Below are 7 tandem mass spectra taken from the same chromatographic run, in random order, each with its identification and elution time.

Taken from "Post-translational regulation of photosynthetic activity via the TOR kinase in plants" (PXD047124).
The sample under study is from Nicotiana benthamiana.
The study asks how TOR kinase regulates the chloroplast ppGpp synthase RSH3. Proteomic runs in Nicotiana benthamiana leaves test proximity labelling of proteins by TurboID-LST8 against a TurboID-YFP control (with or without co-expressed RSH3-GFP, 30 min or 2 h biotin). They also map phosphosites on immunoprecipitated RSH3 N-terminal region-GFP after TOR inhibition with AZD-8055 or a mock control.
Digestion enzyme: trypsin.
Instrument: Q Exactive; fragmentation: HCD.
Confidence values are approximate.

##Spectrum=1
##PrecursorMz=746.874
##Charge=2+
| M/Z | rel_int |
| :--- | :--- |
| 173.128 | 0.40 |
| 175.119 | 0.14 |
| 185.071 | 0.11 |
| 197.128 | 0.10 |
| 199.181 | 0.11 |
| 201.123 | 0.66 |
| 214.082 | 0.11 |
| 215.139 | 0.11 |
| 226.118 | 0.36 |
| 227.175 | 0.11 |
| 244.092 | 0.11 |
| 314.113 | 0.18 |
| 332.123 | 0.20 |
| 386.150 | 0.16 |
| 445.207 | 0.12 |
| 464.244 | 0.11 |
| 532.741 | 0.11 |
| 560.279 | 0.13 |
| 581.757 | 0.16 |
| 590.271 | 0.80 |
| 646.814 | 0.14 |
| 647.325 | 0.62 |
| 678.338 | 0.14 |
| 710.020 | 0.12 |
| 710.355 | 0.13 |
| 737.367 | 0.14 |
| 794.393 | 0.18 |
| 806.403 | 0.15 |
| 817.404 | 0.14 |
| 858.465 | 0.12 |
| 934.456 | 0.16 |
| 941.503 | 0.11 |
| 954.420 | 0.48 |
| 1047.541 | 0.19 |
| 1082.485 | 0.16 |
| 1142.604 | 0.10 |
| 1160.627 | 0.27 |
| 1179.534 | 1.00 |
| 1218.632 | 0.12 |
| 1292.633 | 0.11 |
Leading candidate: TVLPQC[Carbamidomethyl]FPFNGGR [0.99]
Explained peaks: 173.128 (a2); 175.119 (y1); 201.123 (b2); 226.118 (internal-PQ); 386.150 (internal-PQC[Carbamidomethyl]); 581.757 (y10-NH3++); 590.271 (y10++); 646.814 (y11++); 647.325 (y6); 794.393 (y7); 954.420 (y8); 1082.485 (y9); 1179.534 (y10)
Elution time: 33.2 minutes

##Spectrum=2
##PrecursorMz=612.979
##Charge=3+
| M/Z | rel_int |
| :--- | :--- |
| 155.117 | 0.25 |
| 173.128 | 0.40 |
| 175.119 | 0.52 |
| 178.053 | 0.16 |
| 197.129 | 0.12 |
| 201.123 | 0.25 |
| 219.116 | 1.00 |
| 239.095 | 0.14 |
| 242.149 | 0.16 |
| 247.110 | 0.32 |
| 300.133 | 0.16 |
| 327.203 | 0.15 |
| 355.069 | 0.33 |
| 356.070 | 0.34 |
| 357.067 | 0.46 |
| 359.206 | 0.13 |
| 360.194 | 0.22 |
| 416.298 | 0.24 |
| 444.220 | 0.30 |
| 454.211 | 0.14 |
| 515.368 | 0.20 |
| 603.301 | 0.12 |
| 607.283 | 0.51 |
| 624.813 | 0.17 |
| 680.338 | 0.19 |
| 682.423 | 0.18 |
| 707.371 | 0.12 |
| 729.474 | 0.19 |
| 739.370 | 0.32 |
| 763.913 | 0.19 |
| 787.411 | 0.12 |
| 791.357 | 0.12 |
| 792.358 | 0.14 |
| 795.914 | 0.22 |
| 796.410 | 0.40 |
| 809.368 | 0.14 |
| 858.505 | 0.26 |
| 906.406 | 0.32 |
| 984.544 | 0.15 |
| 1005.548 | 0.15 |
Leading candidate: M[Oxidation]VLTQNEM[Oxidation]EDVVLKR [0.99]
Explained peaks: 175.119 (y1); 219.116 (a2); 247.110 (b2); 360.194 (b3); 416.298 (y3); 515.368 (y4); 624.813 (y10++); 680.338 (y11-NH3++); 707.371 (y12-CH4SO++); 729.474 (y6); 739.370 (y12++); 763.913 (y13-CH4SO++); 787.411 (y13-NH3++); 795.914 (y13++); 796.410 (y13++ 13C); 858.505 (y7); 1005.548 (y8)
Elution time: 19.9 minutes

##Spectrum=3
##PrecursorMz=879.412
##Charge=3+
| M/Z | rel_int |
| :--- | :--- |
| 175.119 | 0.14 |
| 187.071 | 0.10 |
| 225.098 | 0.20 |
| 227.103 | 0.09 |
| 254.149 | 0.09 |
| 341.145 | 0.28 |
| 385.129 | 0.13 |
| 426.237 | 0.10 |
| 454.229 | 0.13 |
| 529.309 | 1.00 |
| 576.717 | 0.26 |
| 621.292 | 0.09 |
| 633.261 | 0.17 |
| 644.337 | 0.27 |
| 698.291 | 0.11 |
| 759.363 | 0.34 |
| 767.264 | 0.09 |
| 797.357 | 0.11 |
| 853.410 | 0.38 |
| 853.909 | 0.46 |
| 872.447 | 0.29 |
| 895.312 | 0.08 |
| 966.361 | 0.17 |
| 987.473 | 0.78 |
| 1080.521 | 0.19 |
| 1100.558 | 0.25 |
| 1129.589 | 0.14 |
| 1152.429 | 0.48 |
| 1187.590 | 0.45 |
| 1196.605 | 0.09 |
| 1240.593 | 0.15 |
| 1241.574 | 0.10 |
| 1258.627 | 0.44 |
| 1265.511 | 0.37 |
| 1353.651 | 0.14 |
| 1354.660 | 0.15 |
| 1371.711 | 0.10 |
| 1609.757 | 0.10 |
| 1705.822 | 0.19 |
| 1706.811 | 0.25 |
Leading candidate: M[Oxidation]SEGQAM[Oxidation]QAGELIASLDLDDPSAVR [0.99]
Explained peaks: 175.119 (y1); 187.071 (internal-EG); 529.309 (y5); 644.337 (y6); 759.363 (y7); 767.264 (b7); 872.447 (y8); 966.361 (b9); 987.473 (y9); 1100.558 (y10); 1152.429 (b11); 1187.590 (y11); 1258.627 (y12); 1265.511 (b12); 1371.711 (y13)
Looks chimeric with: SHC[Carbamidomethyl]IAEVEKDAIPENLPPLTADFAEDKDVC[Carbamidomethyl]K [z=4] - 225.098 (b2); 385.129 (b3); 698.291 (b6); 797.357 (b7); 1353.651 (b12)
Elution time: 42.1 minutes

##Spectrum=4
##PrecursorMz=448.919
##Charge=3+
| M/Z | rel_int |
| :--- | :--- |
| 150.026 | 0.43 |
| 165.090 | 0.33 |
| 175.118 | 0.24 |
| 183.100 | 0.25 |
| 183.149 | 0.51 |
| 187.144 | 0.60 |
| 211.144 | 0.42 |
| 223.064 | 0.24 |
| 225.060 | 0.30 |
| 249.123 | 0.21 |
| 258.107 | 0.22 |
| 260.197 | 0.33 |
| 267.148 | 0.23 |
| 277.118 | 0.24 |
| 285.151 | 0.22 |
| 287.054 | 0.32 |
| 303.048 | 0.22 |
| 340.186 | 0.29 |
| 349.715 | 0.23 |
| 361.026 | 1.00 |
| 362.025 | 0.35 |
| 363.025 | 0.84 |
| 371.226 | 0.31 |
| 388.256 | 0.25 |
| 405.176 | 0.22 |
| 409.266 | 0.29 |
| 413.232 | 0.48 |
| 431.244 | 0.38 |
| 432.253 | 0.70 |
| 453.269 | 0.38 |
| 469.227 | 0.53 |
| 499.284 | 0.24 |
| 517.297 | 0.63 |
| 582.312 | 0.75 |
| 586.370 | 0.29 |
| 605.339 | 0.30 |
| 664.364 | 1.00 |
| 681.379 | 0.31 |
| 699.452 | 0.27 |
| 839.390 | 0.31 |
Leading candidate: IPIEEVFEQLK [0.99]
Explained peaks: 183.149 (a2); 211.144 (b2); 260.197 (y2); 340.186 (internal-PIE); 371.226 (y3-NH3); 388.256 (y3); 405.176 (internal-FEQ); 453.269 (b4); 469.227 (internal-PIEE); 499.284 (y4-H2O); 517.297 (y4); 582.312 (b5); 664.364 (y5); 681.379 (b6)
Elution time: 41.2 minutes

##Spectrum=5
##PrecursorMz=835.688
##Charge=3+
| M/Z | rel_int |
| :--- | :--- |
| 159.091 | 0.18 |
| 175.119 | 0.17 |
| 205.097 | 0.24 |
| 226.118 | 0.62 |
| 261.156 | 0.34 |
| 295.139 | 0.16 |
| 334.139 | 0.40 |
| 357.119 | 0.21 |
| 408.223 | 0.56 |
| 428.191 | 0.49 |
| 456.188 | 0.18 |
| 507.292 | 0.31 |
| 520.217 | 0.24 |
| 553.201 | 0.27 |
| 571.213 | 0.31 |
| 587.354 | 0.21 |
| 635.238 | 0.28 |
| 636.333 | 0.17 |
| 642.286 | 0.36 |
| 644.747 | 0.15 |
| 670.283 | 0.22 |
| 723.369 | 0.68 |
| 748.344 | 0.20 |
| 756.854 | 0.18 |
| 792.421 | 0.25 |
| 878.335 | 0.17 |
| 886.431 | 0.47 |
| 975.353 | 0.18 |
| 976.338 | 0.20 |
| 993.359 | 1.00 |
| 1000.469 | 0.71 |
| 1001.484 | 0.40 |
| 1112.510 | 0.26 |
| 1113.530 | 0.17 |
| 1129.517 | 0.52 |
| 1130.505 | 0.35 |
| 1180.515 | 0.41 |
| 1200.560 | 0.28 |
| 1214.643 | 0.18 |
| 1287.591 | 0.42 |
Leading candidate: FGEWDENDPQSAENYSEVFNK [0.99]
Explained peaks: 159.091 (imm. W); 205.097 (b2); 226.118 (internal-PQ); 261.156 (y2); 334.139 (b3); 408.223 (y3); 507.292 (y4); 520.217 (b4); 635.238 (b5); 636.333 (y5); 723.369 (y6); 748.344 (y13-NH3++); 756.854 (y13++); 878.335 (b7); 886.431 (y7); 975.353 (b8-H2O); 976.338 (b8-NH3); 993.359 (b8); 1000.469 (y8); 1112.510 (y9-NH3); 1129.517 (y9); 1200.560 (y10); 1287.591 (y11)
Elution time: 37.5 minutes

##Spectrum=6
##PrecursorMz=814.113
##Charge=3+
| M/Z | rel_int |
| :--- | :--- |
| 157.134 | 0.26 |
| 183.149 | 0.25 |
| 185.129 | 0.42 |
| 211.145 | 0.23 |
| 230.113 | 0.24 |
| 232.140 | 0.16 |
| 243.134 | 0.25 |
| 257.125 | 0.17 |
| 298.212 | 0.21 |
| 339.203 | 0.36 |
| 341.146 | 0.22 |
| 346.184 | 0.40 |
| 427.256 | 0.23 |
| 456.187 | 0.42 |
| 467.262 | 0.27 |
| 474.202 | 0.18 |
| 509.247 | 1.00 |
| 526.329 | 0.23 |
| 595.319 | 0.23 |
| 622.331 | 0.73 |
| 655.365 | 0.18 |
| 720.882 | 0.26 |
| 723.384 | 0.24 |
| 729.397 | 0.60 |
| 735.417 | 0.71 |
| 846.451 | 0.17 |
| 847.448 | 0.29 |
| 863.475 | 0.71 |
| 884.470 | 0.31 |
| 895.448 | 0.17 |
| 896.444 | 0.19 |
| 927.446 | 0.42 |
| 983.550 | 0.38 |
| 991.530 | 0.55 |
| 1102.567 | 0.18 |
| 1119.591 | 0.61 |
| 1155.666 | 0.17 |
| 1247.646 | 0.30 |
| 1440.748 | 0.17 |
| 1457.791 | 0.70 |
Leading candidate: ALLEVETQVPLQQQQLLYNGR [0.99]
Explained peaks: 157.134 (a2); 183.149 (internal-PL-CO); 185.129 (b2); 211.145 (internal-PL); 230.113 (internal-TQ); 232.140 (y2); 243.134 (internal-LE); 257.125 (internal-QQ); 298.212 (b3); 339.203 (internal-PLQ); 346.184 (y3); 427.256 (b4); 467.262 (internal-PLQQ); 509.247 (y4); 526.329 (b5); 595.319 (internal-PLQQQ); 622.331 (y5); 655.365 (b6); 720.882 (y12-NH3++); 729.397 (y12++); 735.417 (y6); 846.451 (y7-NH3); 863.475 (y7); 884.470 (b8); 983.550 (b9); 991.530 (y8); 1102.567 (y9-NH3); 1119.591 (y9); 1247.646 (y10); 1440.748 (y12-NH3); 1457.791 (y12)
Elution time: 39.8 minutes

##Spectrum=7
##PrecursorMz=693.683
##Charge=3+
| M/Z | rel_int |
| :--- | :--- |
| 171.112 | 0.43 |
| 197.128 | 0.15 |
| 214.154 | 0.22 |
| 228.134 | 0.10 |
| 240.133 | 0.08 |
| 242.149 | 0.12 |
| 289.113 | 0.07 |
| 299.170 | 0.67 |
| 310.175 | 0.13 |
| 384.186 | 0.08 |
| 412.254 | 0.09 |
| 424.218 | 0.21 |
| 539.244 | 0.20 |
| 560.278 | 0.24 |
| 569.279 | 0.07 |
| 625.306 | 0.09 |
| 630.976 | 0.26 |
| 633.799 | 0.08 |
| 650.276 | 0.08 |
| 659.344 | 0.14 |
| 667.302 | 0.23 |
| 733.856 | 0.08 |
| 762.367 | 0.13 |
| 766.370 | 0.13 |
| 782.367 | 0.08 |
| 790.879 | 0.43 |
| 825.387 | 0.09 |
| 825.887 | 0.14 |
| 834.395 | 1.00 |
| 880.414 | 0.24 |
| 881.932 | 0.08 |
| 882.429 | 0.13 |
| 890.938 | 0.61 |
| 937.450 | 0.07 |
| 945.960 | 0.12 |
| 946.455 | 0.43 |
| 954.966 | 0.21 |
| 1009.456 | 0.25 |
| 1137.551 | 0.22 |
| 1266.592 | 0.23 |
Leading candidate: AVQLSGGSIEKENVQDNYK [0.99]
Explained peaks: 171.112 (b2); 214.154 (internal-QL-CO); 228.134 (internal-VQ); 242.149 (internal-QL); 289.113 (internal-SGGS); 299.170 (b3); 310.175 (y2); 412.254 (b4); 424.218 (y3); 539.244 (y4); 560.278 (y9-H2O++); 569.279 (y9++); 633.799 (y10++); 650.276 (y5-NH3); 667.302 (y5); 733.856 (y12++); 762.367 (y13++); 766.370 (y6); 782.367 (y14-NH3++); 790.879 (y14++); 825.387 (y15-H2O++); 825.887 (y15-NH3++); 834.395 (y15++); 880.414 (y7); 881.932 (y16-H2O++); 882.429 (y16-NH3++); 890.938 (y16++); 945.960 (y17-H2O++); 946.455 (y17-NH3++); 954.966 (y17++); 1009.456 (y8); 1137.551 (y9); 1266.592 (y10)
Elution time: 19.4 minutes